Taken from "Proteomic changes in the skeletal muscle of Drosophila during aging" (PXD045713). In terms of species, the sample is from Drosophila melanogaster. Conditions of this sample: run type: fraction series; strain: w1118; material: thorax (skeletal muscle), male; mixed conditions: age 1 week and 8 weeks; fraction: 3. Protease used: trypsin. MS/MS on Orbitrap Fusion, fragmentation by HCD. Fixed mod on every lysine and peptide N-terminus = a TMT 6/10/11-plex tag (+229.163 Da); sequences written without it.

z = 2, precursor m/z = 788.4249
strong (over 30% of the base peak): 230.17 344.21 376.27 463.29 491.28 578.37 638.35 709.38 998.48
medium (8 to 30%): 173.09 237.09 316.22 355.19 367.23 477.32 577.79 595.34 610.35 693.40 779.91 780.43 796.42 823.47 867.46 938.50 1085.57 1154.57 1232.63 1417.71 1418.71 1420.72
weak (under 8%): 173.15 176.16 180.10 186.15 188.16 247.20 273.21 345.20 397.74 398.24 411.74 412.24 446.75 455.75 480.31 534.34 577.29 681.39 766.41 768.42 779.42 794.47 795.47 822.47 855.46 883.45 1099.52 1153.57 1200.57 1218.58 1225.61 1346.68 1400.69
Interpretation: NFFASSDTTK
How sure: 99%
PTMs: only the fixed ones; Molecular formula: C65[13C]8H112N14[15N]2O22; Theoretical neutral mass: 1574.8346 Da; Mass error: +0.4 ppm; Share of listed intensity explained: 70%; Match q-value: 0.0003; Measured neutral mass: 1574.835 Da; Residues whose order the peaks leave open: none
Annotated peaks: 376.27 y1; 477.32 y2; 578.37 y3; 693.40 y4; 780.43 y5; 867.46 y6; 938.50 y7; 1085.57 y8; 1232.63 y9; 344.21 b1; 491.28 b2; 638.35 b3; 709.38 b4; 796.42 b5; 883.45 b6; 998.48 b7; 1099.52 b8; 1200.57 b9; 316.22 a1; 463.29 a2; 610.35 a3; 681.39 a4; 768.42 a5; 855.46 a6; 779.42 prec-H2O^2; 779.91 prec-NH3^2; 230.17 cleaved tag